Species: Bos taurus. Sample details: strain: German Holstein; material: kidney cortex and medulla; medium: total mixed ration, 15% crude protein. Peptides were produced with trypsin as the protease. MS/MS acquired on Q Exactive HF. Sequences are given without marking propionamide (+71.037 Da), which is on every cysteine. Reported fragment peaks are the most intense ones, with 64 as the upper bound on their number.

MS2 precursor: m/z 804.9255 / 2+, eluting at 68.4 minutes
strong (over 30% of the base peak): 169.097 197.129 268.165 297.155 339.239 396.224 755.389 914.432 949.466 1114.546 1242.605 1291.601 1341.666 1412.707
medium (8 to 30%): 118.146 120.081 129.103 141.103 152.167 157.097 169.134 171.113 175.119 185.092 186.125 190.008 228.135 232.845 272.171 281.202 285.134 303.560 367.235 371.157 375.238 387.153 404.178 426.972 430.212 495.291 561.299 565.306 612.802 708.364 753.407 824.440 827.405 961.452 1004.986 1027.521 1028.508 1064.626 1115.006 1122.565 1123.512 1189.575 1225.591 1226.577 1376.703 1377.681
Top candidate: VPAVQSLSFDW[+3.9949]ISR
ID confidence: high, 90%
Could also be: none
PTMs: oxidation to kynurenine on W11; Chemical formula: C73H113N19O22; Calculated monoisotopic mass: 1607.8308 Da; Error: +3.5 ppm; Matched intensity: 62%; Backbone bonds with an ion: 11 of 13; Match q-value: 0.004; Protein: Low-density lipoprotein receptor-related protein 2 (LRP2, F1N6H1); Location: 784-797; Observed mass: 1607.836 Da; Stretches of unproven order: F9-D10, I12-S13
Peaks accounted for: 1114.55 [y9], 268.17 [b3], 1242.61 [y10], 169.10 [internal PA], 914.43 [y7], 755.39 [y13++], 197.13 [b2], 1412.71 [y12], 339.24 [a4], 1341.67 [y11], 396.22 [internal PAVQ], 1027.52 [y8], 1225.59 [y10-NH3], 367.24 [b4], 169.13 [a2], 175.12 [y1], 120.08 [imm. F], 565.31 [y4], 141.10 [internal PA-CO], 495.29 [b5], 827.41 [y6], 375.24 [y3], 612.80 [y10-H2O++], 171.11 [internal AV], 228.14 [internal VQ]